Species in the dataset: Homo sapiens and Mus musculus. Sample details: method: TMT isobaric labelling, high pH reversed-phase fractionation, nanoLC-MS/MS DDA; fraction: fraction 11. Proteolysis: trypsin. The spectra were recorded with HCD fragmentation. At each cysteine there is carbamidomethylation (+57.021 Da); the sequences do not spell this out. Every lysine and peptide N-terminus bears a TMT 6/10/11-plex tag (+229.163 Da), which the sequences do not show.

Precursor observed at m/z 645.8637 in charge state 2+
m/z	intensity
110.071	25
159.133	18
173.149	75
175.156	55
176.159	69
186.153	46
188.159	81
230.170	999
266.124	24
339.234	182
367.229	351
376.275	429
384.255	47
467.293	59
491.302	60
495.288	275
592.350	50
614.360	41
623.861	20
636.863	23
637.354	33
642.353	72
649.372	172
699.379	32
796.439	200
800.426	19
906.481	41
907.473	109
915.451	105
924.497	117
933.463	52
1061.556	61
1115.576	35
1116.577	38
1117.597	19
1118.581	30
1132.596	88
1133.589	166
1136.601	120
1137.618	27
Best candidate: HQFGTDK
Confidence: secure
Not ruled out: none in contention
Molecular formula: C52[13C]8H93N13[15N]2O16
Calculated monoisotopic mass: 1289.7134 Da
Share of listed intensity explained: 76%
Bond coverage: 6 of 6
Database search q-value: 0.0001
Order not fixed by the main ion series: none
Fragment assignments:
| m/z | ion |
|---|---|
| 376.275 | y1 |
| 491.302 | y2 |
| 592.350 | y3 |
| 649.372 | y4 |
| 796.439 | y5 |
| 924.497 | y6 |
| 367.229 | b1 |
| 495.288 | b2 |
| 642.353 | b3 |
| 699.379 | b4 |
| 800.426 | b5 |
| 915.451 | b6 |
| 906.481 | y6-H2O |
| 907.473 | y6-NH3 |
| 339.234 | a1 |
| 467.293 | a2 |
| 614.360 | a3 |
| 636.863 | prec-H2O 2+ |
| 637.354 | prec-NH3 2+ |
| 110.071 | imm(H) |
| 230.170 | intact tag |